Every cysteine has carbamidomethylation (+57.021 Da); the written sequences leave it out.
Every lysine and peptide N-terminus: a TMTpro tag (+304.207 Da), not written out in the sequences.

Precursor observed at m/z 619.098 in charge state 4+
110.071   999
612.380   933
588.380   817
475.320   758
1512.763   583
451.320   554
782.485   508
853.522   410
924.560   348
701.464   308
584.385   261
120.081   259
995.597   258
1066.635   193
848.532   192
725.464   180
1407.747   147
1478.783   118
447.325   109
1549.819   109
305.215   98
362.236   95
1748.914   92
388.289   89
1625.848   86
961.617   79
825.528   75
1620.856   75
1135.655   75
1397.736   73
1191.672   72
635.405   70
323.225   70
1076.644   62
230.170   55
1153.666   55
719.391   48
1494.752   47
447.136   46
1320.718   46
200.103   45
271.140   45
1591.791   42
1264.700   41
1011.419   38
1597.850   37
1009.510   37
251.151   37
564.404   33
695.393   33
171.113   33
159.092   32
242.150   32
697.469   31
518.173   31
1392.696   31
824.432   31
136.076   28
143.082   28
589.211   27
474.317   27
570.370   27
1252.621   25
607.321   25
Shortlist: {"GLHLGAAAASEDDLFLHK": 0.99}
PTMs: only the fixed ones
Calculated monoisotopic mass: 2472.3622 Da
Share of listed intensity explained: 92%
Bonds covered: 17 of 17
Taxon: Rattus norvegicus
Residues the ladder does not order: none
Assigned peaks: 110.071 = immonium H | 120.081 = immonium F | 143.082 = AA internal | 171.113 = LG internal | 200.103 = GAA internal | 242.150 = LGA internal | 251.151 = LH internal | 271.140 = GAAA internal | 305.215 = intact tag | 362.236 = b1 | 447.136 = SEDD internal | 447.325 = a2 | 451.320 = y1 | 475.320 = b2 | 570.370 = y2-H2O | 584.385 = a3 | 588.380 = y2 | 612.380 = b3 | 697.469 = a4 | 701.464 = y3 | 725.464 = b4 | 782.485 = b5 | 825.528 = a6 | 848.532 = y4 | 853.522 = b6 | 924.560 = b7 | 961.617 = y5 | 995.597 = b8 | 1066.635 = b9 | 1076.644 = y6 | 1135.655 = b10-H2O | 1153.666 = b10 | 1191.672 = y7 | 1264.700 = b11-H2O | 1320.718 = y8 | 1397.736 = b12 | 1407.747 = y9 | 1478.783 = y10 | 1494.752 = b13-H2O | 1512.763 = b13 | 1549.819 = y11 | 1597.850 = a14 | 1620.856 = y12 | 1625.848 = b14 | 1748.914 = y14

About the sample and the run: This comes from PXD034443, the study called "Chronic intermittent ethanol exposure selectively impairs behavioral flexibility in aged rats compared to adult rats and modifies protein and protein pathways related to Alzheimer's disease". Taxon: Rattus norvegicus. Sample details: material: hippocampus; time: young adult (8 weeks old at start); tmt mix: ethanol gavage and water gavage rats; fraction: 3. The proteins were cleaved with trypsin. The peptides were measured on Q Exactive HF.